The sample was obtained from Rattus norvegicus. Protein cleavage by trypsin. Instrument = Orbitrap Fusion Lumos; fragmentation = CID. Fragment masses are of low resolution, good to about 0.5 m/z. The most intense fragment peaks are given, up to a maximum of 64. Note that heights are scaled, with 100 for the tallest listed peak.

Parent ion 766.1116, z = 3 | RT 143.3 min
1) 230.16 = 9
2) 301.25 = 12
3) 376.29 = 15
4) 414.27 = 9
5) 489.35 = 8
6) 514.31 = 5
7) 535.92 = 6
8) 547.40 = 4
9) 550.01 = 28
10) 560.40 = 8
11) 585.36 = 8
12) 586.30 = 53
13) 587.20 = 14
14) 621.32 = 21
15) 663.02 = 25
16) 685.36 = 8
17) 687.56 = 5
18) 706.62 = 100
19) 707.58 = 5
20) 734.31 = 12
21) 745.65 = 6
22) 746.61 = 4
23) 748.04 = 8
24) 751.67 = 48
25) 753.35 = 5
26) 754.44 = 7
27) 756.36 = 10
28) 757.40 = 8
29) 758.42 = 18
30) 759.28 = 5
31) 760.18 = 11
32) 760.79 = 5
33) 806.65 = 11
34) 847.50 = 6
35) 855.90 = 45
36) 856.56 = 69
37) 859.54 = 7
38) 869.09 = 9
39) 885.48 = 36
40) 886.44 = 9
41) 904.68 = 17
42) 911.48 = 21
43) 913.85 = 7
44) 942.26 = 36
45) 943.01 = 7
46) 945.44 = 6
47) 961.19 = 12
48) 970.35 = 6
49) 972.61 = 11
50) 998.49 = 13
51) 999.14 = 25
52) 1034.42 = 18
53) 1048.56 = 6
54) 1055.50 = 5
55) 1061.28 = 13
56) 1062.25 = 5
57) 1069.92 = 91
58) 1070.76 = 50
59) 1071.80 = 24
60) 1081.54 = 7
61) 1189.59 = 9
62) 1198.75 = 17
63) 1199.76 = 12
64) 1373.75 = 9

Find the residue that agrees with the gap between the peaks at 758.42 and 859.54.
Gap: 101.12 | Match: threonine (T) | Residue mass: 101.05

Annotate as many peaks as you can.
706.62 [y11^2+], 586.30 [b4], 855.90 [y14^2+], 885.48 [b7], 942.26 [y16^2+], 550.01 [b9^2+], 663.02 [b11^2+], 758.42 [y5], 1198.75 [y9], 904.68 [b16^2+ or y15-H2O^2+], 376.29 [y1], 587.20 [b4 M+1], 998.49 [y17^2+], 301.25 [b1], 1199.76 [y9 M+1], 961.19 [b17^2+], 972.61 [y7], 760.18 [prec-H2O^3+], 806.65 [y13^2+], 756.36 [b6], 886.44 [b7 M+1], 414.27 [b2], 869.09 [b15^2+], 489.35 [y2], 560.40 [y3], 685.36 [b5], 1081.54 [b9-NH3], 859.54 [y6], 514.31 [y12^3+], 759.28 [y5 M+1]

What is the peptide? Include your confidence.
(tmt)-AIGDVAEGRPELTPTAIK(tmt) (confident, 99%)

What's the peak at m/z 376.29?
Peak m/z 376.29 -> y1: the last residue (K), charge 1+.

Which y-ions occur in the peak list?
y1, y2, y3, y5, y6, y7, y9, y11, y12, y13, y14, y16 and y17.

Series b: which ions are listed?
b1, b2, b4, b5, b6, b7, b9, b11, b15 and b17.